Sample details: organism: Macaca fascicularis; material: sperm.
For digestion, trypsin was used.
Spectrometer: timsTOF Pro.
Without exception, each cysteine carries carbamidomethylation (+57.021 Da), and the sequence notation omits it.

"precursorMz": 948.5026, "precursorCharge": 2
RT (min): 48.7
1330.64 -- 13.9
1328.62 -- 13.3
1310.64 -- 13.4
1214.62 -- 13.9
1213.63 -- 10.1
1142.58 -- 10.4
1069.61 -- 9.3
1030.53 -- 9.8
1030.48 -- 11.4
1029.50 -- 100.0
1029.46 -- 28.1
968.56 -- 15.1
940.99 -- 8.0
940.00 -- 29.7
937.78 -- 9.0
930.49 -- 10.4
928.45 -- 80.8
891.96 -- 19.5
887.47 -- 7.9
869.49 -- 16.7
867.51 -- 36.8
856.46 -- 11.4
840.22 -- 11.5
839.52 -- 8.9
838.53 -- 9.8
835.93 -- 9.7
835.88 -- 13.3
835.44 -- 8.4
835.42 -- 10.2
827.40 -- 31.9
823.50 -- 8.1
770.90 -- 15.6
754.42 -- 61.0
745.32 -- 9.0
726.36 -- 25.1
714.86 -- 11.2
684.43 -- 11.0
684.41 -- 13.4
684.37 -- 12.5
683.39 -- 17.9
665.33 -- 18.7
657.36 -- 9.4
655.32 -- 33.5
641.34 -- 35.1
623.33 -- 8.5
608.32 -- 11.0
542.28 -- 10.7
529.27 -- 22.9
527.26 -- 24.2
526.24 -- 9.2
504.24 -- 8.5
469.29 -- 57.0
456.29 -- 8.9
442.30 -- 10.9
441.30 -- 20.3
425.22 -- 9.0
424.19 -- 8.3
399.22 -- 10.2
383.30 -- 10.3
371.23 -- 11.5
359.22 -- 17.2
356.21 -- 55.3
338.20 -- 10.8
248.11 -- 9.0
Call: IIEIVDAITTTAQSHQR, probability 0.99
PTMs: none
Chemical formula: C81H138N24O28
Calculated mass: 1895.0112 Da
Share of listed intensity explained: 62%
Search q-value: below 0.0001
Measured neutral mass: 1894.991 Da
Peaks accounted for: 1029.50 is y9, 928.45 is y8, 754.42 is b7, 469.29 is b4, 356.21 is b3, 867.51 is b8, 655.32 is y5, 827.40 is y7, 940.00 is prec-NH3^2, 726.36 is y6, 527.26 is y4, 441.30 is a4, 891.96 is y16^2, 683.39 is b6, 770.90 is y14^2, 968.56 is b9, 1214.62 is y11 iso1, 1310.64 is y12-H2O, 1328.62 is y12, 338.20 is b3-H2O, 1142.58 is y10, 399.22 is int IVDA, 1213.63 is y11, 835.93 is y15^2 iso1, 1069.61 is b10, 835.44 is y15^2, 424.19 is int AQSH